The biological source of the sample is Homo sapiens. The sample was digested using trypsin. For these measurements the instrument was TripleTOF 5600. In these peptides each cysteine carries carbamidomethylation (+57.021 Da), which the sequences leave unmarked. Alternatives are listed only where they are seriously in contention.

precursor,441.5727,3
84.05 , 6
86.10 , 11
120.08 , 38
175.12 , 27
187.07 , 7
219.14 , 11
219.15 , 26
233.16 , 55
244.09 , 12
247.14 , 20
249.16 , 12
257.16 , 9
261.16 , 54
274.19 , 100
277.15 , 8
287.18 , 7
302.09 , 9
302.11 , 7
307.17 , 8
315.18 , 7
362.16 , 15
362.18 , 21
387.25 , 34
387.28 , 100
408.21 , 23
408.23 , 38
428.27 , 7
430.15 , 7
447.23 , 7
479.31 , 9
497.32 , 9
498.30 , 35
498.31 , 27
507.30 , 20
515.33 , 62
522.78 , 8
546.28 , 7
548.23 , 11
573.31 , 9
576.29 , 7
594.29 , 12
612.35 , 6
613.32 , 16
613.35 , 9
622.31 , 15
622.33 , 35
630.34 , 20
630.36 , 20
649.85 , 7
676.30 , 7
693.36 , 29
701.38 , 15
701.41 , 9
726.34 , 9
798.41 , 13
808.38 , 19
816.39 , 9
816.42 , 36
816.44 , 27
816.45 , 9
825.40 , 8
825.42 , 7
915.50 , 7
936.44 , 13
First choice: FLFVDADQIVR
Posterior probability: 99%
Alternatives: n/a
Matched intensity: 66%
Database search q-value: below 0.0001
Organism: Homo sapiens
Order not fixed by the main ion series: F1-L2
Labelled peaks:
ion	m/z
immonium L/I	86.10
immonium F	120.08
y1	175.12
int FV-CO	219.15
a2	233.16
int DQ	244.09
int FV	247.14
y2-NH3	257.16
b2	261.16
y2	274.19
y5-NH3^2+	307.17
y3	387.28
b3	408.23
int DADQ	430.15
y4-H2O	497.32
y4-NH3	498.30
b4	507.30
y4	515.33
y9-H2O^2+	522.78
y5-H2O	612.35
b5	622.33
y5	630.36
b6	693.36
y7-H2O	798.41
b7	808.38
y7	816.42
y8	915.50
b8	936.44